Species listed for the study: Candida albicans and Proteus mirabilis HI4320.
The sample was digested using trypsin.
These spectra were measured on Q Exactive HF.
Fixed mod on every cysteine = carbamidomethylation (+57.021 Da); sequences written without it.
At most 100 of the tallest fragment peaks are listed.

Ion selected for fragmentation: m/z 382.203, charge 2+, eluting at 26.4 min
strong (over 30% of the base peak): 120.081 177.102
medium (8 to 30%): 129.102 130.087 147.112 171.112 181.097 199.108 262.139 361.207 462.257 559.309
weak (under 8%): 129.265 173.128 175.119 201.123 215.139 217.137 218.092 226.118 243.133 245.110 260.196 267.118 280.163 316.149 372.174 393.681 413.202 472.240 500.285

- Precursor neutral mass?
  762.391 Da, from (m/z − 1.00728) × 2.

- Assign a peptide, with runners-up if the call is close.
  GFPTVDK (confident, 99%)

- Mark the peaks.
  y1 147.112
y2 262.139
y3 361.207
y4 462.257
y5 559.309
y5^2+ 280.163
y1-18 129.102
y1-17 130.087
y2-17 245.110
a2 177.102
int. PT-28 171.112
int. TV-28 173.128
int. PT-18 181.097
int. PT 199.108
int. TV 201.123
int. TVD 316.149
int. PTVD 413.202
imm. F 120.081

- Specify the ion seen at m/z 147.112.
  Peak m/z 147.112 -> y1: the last residue (K), charge 1+.